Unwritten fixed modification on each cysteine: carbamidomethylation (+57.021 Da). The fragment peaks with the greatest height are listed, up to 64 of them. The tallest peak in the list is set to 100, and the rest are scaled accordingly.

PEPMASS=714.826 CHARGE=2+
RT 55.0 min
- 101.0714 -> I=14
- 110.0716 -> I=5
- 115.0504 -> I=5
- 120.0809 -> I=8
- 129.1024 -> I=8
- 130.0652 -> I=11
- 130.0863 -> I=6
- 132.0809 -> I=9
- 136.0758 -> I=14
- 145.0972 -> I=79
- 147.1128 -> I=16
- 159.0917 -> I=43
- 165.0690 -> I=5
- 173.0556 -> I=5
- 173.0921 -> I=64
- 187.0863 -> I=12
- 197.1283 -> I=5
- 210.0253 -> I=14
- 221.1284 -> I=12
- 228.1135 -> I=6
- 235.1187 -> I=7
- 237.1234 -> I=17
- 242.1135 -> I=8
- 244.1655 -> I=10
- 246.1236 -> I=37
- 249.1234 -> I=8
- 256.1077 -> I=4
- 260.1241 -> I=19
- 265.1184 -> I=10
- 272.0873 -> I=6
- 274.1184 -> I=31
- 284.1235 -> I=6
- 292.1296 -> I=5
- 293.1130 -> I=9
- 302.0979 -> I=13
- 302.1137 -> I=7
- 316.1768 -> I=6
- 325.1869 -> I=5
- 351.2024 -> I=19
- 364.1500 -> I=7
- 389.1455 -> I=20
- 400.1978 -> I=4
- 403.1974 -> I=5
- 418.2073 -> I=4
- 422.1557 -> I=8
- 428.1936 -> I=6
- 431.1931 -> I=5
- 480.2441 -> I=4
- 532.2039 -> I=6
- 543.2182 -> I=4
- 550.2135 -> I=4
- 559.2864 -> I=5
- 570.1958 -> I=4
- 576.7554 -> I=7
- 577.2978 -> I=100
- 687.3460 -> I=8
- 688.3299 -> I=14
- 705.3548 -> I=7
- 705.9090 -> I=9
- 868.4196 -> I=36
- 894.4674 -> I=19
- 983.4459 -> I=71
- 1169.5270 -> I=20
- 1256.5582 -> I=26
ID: TASWDYQPEGFK, probability 99%
PTMs: none | Chemical formula: C66H89N15O21 | Cleavages seen: 9 of 11 | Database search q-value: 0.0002 | Protein match: H(+)-transporting two-sector ATPase (PLOB_00013725, A0ABN8NDQ8) | Position in protein: 131-142 | Protein's organism: Porites lobata | Residues the ladder does not order: T1-A2, G10-F11
Fragment ions: 577.2978: y5, 145.0972: a2, 983.4459: y8, 173.0921: b2, 159.0917: W immonium, 246.1236: internal SW-CO, 868.4196: y7, 274.1184: internal SW, 1256.5582: y10, 1169.5270: y9, 389.1455: internal SWD, 351.2024: y3, 260.1241: b3, 147.1128: y1, 101.0714: Q immonium, 136.0758: Y immonium, 688.3299: y6-NH3, 242.1135: b3-H2O, 120.0809: F immonium, 129.1024: y1-H2O, 687.3460: y6-H2O, 576.7554: y9-NH3 2+, 302.1137: internal WD, 705.3548: y6, 284.1235: internal PEG, 428.1936: b4-H2O, 130.0863: y1-NH3, 431.1931: internal PEGF, 292.1296: internal YQ, 559.2864: y5-H2O, 256.1077: internal SW-H2O, 543.2182: b5-H2O, 480.2441: y4

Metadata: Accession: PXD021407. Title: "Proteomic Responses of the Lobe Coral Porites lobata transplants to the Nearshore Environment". The biological source of the sample is Porites lobata. Proteolysis was carried out with trypsin. Spectra were acquired by HCD fragmentation; the instrument was Q Exactive.